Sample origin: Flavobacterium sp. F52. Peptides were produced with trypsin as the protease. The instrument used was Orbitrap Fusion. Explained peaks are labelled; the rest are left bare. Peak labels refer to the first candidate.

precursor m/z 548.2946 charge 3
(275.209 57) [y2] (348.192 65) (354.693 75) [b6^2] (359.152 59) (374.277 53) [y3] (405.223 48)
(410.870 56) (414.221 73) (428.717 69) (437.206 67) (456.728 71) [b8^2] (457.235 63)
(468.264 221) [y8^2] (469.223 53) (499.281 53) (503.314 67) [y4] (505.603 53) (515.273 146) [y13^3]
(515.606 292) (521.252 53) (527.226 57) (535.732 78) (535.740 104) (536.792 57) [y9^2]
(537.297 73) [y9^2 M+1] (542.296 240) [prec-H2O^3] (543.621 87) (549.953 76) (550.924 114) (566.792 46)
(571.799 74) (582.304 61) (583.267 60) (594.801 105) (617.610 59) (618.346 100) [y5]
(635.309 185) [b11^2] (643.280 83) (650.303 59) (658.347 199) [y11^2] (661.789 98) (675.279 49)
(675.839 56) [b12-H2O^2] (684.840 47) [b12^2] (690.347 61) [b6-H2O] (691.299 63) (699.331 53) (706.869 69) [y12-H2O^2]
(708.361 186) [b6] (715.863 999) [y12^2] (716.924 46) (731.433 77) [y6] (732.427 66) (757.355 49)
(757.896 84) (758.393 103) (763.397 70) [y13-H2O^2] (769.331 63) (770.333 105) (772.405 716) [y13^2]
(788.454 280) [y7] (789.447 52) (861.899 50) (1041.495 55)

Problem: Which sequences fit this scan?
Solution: VLDKDHFGLDEVKK, 0.99